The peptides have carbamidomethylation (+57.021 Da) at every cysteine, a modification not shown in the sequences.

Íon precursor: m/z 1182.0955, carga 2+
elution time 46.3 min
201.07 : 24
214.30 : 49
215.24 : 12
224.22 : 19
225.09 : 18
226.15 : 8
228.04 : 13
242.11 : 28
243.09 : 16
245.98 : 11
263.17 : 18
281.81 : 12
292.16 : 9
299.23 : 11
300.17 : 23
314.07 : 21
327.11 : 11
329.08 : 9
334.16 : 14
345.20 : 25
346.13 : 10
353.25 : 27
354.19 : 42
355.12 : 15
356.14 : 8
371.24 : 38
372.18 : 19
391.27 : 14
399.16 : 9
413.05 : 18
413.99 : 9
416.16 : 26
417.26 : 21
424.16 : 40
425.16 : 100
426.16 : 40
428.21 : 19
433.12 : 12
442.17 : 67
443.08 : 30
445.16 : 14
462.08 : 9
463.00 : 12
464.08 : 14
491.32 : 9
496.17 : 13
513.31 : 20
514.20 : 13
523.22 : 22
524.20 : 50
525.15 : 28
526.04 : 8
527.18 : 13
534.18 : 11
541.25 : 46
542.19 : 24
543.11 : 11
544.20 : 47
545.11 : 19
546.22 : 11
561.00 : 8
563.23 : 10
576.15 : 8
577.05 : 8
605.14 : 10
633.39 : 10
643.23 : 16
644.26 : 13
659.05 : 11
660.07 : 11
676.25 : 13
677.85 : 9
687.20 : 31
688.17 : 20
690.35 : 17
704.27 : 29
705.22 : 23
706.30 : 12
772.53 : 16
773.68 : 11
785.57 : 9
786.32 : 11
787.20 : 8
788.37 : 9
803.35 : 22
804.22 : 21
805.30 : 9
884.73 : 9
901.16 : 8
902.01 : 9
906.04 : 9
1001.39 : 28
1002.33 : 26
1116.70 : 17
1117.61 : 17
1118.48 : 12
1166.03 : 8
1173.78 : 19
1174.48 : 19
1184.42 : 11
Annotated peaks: y3 +GLR 345.20 | y4 +A 416.16 | y5 +Q 544.20 | y6 +V 643.23 | y9 +TQE 1001.39 | b2 +QI 242.11 | b3 +E 371.24 | b4 +A 442.17 | b5 +V 541.25 | b6 +Y 704.27 | b7 +V 803.35 | y3-H2O 327.11 | y4-NH3 399.16 | y5-NH3 527.18 | b3-NH3 354.19 | b4-H2O 424.16 | b4-NH3 425.16 | b5-H2O 523.22 | b5-NH3 524.20 | b6-NH3 687.20 | b7-NH3 786.32 | b4-NH3 M+1 426.16 | y5 M+1 545.11
Interpretation: QIEAVYVVTDEDTQEVQAGLR
Certainty: 0.99
Theoretical neutral mass: 2362.1652 Da; Error: +4.7 ppm; Intensity explained: 41%; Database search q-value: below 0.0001; Protein: Probable cytosol aminopeptidase (pepA, O32106); Measured neutral mass: 2362.176 Da; Residues the ladder does not order: Q1-I2, V8-D12, T13-E15, G19-R21

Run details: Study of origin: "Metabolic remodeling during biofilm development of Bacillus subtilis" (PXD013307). The biological material was derived from Bacillus subtilis subsp. subtilis NCIB 3610 = ATCC 6051 = DSM 10. Digested with trypsin. Fragmentation mode: HCD. The fragment scans are low resolution (about ±0.5 m/z).